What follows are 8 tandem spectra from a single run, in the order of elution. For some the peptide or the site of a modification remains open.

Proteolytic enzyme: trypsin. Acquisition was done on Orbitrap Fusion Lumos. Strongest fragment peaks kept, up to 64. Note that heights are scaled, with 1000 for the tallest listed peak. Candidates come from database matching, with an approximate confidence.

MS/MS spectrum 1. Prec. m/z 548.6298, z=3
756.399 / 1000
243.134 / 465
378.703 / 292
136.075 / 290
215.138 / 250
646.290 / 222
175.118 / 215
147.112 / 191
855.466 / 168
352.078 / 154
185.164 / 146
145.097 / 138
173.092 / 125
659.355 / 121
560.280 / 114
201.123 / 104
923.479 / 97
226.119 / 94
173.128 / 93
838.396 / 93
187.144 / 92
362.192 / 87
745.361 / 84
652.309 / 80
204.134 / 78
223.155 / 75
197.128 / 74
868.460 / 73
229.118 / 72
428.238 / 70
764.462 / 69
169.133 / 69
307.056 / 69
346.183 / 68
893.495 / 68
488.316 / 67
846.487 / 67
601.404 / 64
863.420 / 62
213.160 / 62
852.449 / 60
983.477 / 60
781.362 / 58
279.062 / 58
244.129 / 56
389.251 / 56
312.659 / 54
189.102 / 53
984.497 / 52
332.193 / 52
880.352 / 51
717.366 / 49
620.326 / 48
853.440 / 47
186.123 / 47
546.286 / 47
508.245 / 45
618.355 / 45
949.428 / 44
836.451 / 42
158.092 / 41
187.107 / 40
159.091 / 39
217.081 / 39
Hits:
* DGHDKVVEYLVNKK (confidence 0.90)
Peak labels:
136.075 imm. Y
147.112 y1
652.309 b6
764.462 y6
893.495 y7
488.316 y4
601.404 y5
389.251 y3

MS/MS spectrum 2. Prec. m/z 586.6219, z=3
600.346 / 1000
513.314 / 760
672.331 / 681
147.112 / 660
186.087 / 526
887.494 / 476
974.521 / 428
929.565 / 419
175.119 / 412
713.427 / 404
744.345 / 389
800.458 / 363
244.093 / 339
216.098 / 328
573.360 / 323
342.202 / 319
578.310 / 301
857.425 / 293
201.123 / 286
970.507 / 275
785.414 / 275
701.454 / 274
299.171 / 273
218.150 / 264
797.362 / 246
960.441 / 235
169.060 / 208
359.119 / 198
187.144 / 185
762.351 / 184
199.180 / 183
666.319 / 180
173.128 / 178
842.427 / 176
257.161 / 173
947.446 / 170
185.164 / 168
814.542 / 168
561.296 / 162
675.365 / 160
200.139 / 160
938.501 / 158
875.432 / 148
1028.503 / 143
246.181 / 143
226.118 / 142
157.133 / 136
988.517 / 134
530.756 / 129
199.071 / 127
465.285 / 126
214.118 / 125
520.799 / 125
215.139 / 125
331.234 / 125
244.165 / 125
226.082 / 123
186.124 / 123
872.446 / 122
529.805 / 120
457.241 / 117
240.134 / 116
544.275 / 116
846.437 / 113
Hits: no confident match

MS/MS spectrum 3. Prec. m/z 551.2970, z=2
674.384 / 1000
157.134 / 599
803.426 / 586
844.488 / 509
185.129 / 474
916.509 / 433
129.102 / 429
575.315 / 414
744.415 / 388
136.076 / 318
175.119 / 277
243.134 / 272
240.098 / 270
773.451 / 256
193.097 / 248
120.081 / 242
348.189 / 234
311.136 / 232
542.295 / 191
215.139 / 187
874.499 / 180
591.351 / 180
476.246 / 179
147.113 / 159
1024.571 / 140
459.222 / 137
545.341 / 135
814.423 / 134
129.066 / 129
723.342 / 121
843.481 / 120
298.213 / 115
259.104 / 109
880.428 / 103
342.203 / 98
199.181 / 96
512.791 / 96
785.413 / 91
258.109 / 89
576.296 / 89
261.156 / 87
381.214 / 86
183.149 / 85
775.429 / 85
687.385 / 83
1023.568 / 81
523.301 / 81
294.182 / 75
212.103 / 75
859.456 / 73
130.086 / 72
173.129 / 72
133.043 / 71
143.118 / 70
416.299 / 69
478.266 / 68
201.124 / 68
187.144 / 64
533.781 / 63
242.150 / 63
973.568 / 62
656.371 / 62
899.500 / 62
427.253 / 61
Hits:
* QEAVEEKIR (confidence 0.95)
Peak labels:
674.384 y5
844.488 y7
175.119 y1
240.098 b2-H2O
773.451 y6
311.136 b3-H2O
542.295 p-H2O++
545.341 y4
258.109 b2
416.299 y3
478.266 y8-H2O++
656.371 y5-H2O

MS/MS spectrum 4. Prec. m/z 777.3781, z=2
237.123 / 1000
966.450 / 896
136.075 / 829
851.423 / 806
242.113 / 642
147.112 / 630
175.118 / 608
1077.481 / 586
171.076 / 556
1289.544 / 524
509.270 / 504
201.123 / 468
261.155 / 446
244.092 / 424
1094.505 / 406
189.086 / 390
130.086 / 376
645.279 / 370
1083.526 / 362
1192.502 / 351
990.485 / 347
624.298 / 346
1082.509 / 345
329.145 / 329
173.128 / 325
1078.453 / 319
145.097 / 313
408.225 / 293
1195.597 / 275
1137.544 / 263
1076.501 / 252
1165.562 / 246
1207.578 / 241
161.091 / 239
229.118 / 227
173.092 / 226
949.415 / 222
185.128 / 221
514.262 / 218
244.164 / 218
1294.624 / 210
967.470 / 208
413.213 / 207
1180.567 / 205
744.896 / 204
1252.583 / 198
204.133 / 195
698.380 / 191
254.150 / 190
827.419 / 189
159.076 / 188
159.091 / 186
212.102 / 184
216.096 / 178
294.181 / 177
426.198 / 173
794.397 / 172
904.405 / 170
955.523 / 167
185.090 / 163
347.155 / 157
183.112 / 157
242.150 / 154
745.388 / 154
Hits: not identified

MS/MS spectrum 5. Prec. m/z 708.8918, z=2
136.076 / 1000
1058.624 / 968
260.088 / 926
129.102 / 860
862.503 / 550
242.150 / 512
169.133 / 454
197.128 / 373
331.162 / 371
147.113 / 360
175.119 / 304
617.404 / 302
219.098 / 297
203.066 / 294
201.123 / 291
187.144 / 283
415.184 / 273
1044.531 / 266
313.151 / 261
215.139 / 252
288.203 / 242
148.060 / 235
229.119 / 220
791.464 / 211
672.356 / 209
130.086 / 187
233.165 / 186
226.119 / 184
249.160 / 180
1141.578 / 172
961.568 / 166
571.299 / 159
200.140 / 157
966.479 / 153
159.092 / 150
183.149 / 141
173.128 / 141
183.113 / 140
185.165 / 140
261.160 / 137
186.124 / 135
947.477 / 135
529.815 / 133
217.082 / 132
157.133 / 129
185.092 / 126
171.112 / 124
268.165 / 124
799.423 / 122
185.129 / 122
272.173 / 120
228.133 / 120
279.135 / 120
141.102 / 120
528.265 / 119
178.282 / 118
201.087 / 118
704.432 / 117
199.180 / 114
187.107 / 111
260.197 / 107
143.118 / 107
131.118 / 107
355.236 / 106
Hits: not identified

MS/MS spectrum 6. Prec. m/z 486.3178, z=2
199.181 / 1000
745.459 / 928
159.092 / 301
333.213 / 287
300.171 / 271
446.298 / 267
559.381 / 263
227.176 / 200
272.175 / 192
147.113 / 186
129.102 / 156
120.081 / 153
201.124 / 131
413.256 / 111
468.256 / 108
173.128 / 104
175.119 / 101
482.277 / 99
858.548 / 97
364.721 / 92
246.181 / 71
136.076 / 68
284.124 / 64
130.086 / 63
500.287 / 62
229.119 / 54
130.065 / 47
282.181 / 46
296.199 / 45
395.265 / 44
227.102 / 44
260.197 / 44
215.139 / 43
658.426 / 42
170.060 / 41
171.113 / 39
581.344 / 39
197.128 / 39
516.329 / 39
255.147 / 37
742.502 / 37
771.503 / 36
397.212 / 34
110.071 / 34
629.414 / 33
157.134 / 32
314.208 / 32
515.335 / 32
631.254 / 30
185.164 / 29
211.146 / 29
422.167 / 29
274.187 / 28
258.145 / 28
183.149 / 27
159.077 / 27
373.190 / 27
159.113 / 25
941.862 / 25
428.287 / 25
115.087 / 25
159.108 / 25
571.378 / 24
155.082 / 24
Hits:
* LLWLLSVK (confidence 0.98)
Peak labels:
199.181 a2
745.459 y6
159.092 imm. W
333.213 y3
300.171 internal LW
446.298 y4
559.381 y5
227.176 b2
272.175 internal LW-CO
147.113 y1
129.102 y1-H2O
201.124 internal LS
413.256 b3
173.128 internal LS-CO
858.548 y7
364.721 y6-NH3++
246.181 y2
130.086 y1-NH3
500.287 internal WLLS
296.199 internal LLS-H2O
215.139 y4-NH3++
314.208 internal LLS
428.287 y4-H2O

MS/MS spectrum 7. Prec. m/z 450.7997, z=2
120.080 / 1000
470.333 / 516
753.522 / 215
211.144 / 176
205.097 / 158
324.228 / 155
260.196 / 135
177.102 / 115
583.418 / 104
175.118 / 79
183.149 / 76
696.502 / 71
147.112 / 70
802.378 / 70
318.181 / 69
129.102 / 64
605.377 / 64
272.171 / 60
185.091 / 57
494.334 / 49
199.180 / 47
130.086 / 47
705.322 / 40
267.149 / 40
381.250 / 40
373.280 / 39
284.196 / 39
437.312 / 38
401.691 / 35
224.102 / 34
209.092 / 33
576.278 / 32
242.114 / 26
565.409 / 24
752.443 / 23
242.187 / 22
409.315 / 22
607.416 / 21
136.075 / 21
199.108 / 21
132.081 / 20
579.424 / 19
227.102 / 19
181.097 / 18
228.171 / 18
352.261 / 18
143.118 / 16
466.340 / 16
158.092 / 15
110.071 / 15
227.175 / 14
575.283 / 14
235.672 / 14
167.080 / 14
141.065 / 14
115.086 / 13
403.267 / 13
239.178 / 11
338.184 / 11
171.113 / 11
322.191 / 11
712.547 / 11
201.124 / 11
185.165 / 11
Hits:
* FGLLPLLK (confidence 0.99)
Peak labels:
120.080 imm. F
470.333 y4
753.522 y7
211.144 internal LP
205.097 b2
324.228 internal LLP
260.196 y2
177.102 a2
583.418 y5
183.149 internal LP-CO
696.502 y6
147.112 y1
318.181 b3
129.102 y1-H2O
199.180 internal LL-CO
130.086 y1-NH3
381.250 internal GLLP
373.280 y3
284.196 internal GLL
437.312 internal LLPL
242.187 y2-H2O
143.118 internal GL-CO
227.175 internal LL
235.672 y4++
171.113 internal GL

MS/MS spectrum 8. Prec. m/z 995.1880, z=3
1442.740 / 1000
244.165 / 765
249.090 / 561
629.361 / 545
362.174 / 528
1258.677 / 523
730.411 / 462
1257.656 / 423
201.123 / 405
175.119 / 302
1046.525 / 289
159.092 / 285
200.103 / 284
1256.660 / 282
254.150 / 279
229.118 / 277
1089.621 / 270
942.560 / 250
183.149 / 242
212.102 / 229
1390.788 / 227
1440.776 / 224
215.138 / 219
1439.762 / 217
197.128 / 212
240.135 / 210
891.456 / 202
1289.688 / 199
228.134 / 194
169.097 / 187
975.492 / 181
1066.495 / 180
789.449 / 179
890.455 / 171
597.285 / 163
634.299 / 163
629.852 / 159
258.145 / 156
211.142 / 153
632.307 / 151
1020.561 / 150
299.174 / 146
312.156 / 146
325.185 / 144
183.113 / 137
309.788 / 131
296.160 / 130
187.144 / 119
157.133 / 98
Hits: unknown